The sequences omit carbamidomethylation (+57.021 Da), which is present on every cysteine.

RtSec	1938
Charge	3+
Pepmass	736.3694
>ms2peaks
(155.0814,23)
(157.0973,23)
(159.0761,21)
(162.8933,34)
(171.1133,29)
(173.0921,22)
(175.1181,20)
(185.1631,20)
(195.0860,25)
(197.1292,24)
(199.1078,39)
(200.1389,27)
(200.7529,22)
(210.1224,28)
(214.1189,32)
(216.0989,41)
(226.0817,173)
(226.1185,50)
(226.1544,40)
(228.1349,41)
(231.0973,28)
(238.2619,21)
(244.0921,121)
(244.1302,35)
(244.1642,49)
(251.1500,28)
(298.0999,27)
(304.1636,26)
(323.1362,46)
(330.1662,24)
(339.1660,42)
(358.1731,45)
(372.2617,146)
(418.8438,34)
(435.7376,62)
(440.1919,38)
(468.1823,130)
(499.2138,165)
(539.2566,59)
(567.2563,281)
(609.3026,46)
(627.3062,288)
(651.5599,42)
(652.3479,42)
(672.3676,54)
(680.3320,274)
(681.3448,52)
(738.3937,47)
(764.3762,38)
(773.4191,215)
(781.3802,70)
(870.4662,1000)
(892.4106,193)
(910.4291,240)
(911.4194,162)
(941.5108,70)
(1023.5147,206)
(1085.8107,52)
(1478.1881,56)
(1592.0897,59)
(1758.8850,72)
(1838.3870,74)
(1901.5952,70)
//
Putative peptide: ASDGHVLTELNEAPTANDKPK
Reliability: high
Modifications: none | Elemental formula: C93H151N27O35 | Monoisotopic mass: 2206.0866 Da | Share of listed intensity explained: 77% | Order not fixed by the main ion series: A1-S2, D3-H5, N11-E12, A16-D18, P20-K21
Fragment matches:
155.0814  int TA-H2O
159.0761  b2
171.1133  int PT-CO
173.0921  int TA
195.0860  int GH
199.1078  int PT
200.1389  int LN-CO
216.0989  int NE-CO
226.0817  int NE-H2O
226.1544  y2-H2O
228.1349  int LN
231.0973  int TE
244.0921  int NE
244.1302  int DK
244.1642  y2
358.1731  int NDK
372.2617  y3
435.7376  y8(2+)
440.1919  a5
468.1823  b5
499.2138  int PTAND
539.2566  a6
567.2563  b6
627.3062  int PTANDK
672.3676  y6
680.3320  b7
764.3762  y14(2+)
773.4191  y7
781.3802  b8
870.4662  y8
892.4106  b9-H2O
910.4291  b9
941.5108  y9
1023.5147  b10

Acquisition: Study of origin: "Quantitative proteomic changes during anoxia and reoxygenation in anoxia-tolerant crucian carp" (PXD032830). Recorded for this sample: organism: Carassius carassius. The protein sample was treated with trypsin for digestion. Acquisition instrument: Q Exactive.